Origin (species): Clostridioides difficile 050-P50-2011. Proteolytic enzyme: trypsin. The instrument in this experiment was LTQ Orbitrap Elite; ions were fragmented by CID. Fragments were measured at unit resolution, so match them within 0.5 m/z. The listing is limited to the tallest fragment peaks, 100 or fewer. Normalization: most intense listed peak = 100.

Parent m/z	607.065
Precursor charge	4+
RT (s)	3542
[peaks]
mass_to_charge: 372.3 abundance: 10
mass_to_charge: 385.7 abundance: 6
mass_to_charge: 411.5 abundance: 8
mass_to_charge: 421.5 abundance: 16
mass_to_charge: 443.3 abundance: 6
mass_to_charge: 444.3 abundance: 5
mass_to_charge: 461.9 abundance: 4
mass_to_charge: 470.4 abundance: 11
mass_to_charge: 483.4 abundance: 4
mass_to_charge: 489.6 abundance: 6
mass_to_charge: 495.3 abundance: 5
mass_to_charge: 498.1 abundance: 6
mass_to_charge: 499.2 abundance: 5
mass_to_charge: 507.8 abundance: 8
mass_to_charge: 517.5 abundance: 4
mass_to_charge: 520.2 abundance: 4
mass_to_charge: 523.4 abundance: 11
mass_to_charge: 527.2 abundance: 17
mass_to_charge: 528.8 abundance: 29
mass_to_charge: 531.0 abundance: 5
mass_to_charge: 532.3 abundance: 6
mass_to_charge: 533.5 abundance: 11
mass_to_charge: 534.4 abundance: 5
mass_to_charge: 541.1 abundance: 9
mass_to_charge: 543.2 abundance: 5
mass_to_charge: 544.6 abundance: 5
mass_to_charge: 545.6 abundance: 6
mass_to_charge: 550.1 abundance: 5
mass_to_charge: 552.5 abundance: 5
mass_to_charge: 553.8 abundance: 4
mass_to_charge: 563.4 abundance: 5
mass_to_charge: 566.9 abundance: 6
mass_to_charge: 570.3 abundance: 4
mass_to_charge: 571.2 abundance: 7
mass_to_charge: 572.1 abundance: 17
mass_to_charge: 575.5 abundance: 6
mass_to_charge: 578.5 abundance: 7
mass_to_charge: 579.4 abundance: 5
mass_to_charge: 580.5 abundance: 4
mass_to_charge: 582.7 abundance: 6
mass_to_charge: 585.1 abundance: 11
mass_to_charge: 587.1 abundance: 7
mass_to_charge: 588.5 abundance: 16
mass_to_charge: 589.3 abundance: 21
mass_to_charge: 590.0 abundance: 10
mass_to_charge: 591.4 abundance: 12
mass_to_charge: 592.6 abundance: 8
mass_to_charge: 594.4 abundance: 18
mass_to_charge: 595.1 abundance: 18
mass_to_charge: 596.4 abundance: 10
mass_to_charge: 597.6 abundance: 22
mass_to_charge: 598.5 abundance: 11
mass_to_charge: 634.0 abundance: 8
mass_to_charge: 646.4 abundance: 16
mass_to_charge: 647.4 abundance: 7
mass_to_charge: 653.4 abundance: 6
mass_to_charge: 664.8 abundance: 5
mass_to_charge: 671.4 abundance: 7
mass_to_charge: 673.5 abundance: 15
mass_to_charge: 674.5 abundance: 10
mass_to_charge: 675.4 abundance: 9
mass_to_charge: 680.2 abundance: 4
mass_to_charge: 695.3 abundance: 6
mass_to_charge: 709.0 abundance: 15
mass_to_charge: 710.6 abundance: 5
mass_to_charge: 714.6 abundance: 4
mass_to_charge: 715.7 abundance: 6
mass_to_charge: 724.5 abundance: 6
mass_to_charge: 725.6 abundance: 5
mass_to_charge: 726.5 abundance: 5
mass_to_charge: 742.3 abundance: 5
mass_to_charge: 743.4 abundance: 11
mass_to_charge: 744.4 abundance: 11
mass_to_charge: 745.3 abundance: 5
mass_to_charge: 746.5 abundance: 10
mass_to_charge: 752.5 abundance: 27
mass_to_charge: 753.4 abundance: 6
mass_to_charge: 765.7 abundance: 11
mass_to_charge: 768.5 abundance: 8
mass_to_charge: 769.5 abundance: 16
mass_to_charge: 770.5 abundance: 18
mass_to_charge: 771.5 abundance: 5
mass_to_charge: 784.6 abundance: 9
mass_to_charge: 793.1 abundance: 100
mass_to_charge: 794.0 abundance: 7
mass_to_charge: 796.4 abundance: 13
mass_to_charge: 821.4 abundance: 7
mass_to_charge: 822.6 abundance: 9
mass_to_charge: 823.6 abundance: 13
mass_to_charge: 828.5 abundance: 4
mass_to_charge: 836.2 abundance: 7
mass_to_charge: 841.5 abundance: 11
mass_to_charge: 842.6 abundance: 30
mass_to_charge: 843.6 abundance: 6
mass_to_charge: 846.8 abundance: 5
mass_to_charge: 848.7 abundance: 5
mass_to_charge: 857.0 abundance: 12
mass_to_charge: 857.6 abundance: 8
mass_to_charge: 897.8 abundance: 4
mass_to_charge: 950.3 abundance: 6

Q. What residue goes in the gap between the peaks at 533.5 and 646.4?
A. gap=112.9; residue=leucine or isoleucine (L/I); residue mass=113.1

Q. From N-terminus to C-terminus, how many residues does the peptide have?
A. 25 residues in total.

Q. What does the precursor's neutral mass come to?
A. The neutral mass is 2424.231 Da, from (m/z − 1.00728) × 4.

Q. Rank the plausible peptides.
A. GLADAVSVGAPAAQNNM[Oxidation]PVILADSK [secure, 99%]

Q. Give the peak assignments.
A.
533.5 y5
534.4 y5 isotope
541.1 b13^2
646.4 y6
647.4 y6 isotope
673.5 y12^2
709.0 y13^2
744.4 y14^2
752.5 b9-H2O
753.4 b9-H2O isotope
770.5 b9
771.5 b9 isotope
793.1 y15^2
841.5 b10
842.6 y8
843.6 y8 isotope
857.0 y17^2

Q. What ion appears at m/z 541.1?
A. The peak at m/z 541.1 is b13^2: the first 13 residues (GLADAVSVGAPAA), charge 2+.

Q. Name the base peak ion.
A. Peak at m/z 793.1, assigned y15^2: the last 15 residues (PAAQNNMPVILADSK), charge 2+.

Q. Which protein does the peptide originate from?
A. Cell wall protein V (cwpV, B6EFG6), residues 166 to 190; the same sequence is also encoded elsewhere (other genes: 4).